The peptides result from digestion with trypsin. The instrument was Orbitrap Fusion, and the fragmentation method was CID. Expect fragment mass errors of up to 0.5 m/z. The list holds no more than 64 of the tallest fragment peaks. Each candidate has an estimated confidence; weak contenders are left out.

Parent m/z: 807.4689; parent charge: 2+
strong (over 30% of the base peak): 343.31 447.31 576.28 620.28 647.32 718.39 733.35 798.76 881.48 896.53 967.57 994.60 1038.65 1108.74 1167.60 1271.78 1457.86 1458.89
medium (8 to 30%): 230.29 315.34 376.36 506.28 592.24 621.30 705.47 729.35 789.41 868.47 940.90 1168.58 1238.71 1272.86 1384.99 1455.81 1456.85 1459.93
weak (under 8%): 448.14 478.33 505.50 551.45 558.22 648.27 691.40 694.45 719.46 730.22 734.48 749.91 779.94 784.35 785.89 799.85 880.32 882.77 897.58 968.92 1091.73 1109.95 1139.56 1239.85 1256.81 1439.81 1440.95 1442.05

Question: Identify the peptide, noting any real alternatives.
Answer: [+229.1629]-LYNLYAAEAK[+229.1629], 0.99

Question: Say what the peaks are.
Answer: 315.34 a1, 343.31 b1, 376.36 y1, 447.31 y2, 448.14 y2 iso1, 478.33 a2, 506.28 b2, 558.22 y3-H2O, 576.28 y3, 592.24 a3, 620.28 b3, 621.30 b3 iso1, 647.32 y4, 648.27 y4 iso1, 705.47 a4, 718.39 y5, 719.46 y5 iso1, 733.35 b4, 734.48 b4 iso1, 798.76 parent-H2O²⁺, 868.47 a5, 881.48 y6, 896.53 b5, 897.58 b5 iso1, 967.57 b6, 994.60 y7, 1038.65 b7, 1091.73 y8-NH3, 1108.74 y8, 1139.56 a8, 1167.60 b8, 1168.58 b8 iso1, 1238.71 b9, 1239.85 b9 iso1, 1271.78 y9, 1272.86 y9 iso1

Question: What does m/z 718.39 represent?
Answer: Peak m/z 718.39 -> y5: the last 5 residues (AAEAK), charge 1+.

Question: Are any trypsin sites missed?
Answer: Missed sites: 0.

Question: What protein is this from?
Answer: Glutamate--cysteine ligase (PAPYR_11496, A0ABQ8U3N8), residues 34 to 43.

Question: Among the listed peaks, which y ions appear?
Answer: y1, y2, y3, y4, y5, y6, y7, y8 and y9.